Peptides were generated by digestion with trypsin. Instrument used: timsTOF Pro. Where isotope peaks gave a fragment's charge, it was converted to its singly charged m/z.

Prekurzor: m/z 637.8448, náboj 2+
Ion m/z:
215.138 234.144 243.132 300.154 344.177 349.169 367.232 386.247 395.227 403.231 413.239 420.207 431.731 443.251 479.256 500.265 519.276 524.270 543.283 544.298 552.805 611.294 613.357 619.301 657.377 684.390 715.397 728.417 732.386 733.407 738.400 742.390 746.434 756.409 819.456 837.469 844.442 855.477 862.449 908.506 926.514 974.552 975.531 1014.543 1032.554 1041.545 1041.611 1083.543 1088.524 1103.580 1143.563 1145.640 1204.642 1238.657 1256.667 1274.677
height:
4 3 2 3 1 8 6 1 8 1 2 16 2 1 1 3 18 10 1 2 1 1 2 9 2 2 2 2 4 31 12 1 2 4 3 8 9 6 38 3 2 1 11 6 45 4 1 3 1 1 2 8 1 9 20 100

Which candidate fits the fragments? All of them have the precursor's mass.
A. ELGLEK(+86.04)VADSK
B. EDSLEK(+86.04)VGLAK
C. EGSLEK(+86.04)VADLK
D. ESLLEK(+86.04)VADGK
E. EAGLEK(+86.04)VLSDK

A fits best. The number of matched b and y ions is 17 for A, 1 for B, 1 for C, 2 for D and 3 for E.

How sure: probable
Fragment matches: {"215.138": "a2", "234.144": "y2", "243.132": "b2", "300.154": "b3", "349.169": "y3", "395.227": "b4-18", "413.239": "b4", "420.207": "y4", "431.731": "y7^2", "443.251": "internal EK(+86.04)V", "519.276": "y5", "524.270": "b5-18", "715.397": "y6-18", "728.417": "a6", "733.407": "y6", "738.400": "b6-18", "756.409": "b6", "837.469": "b7-18", "844.442": "y7-18", "855.477": "b7", "862.449": "y7", "908.506": "b8-18", "926.514": "b8", "975.531": "y8", "1014.543": "y9-18", "1032.554": "y9", "1041.545": "b9", "1145.640": "y10", "1274.677": "parent"}